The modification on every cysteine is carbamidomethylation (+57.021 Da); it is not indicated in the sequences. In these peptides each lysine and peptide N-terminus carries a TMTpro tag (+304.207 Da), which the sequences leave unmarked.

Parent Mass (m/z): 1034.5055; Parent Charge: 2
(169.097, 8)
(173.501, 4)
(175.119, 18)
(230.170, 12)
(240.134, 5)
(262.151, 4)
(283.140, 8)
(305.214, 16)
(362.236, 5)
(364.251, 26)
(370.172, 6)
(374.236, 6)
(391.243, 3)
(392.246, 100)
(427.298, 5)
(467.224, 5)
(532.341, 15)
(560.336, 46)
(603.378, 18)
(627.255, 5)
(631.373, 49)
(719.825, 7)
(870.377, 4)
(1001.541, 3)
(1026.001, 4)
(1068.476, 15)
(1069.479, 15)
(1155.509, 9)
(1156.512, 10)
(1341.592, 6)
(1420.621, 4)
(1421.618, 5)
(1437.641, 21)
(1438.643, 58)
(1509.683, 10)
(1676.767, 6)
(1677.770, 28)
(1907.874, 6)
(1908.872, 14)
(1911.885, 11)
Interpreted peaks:
mz,ion
392.246,b1
631.373,b4
560.336,b3
364.251,a1
1437.641,y13
603.378,a4
175.119,y1
305.214,intact tag
532.341,a3
1069.479,y9+i
1068.476,y9
1156.512,y10+i
1155.509,y10
169.097,internal PA
283.140,internal PGQ
1676.767,y16
370.172,internal PGQS
467.224,y3
1421.618,y13-NH3+i
627.255,y4
240.134,internal PAA
870.377,y7
1026.001,precursor-NH3(2+)
1420.621,y13-NH3
First choice: SPAAPGQSPTGSVCYER (99%)
Modified residues: only the fixed ones | Theoretical neutral mass: 2067.0016 Da | Precursor error: -2.5 ppm | Backbone bonds with an ion: 9 of 16 | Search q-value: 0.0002 | Precursor neutral mass: 2066.996 Da | Order taken from the database: P2-A3, P5-Q7, P9-T10, G11-V13, Y15-E16

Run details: The sample was prepared from Rattus norvegicus. Recorded for this sample: material: whole brain. The peptides come from proteins digested with trypsin. Precursors were fragmented using HCD; instrument: Orbitrap Fusion.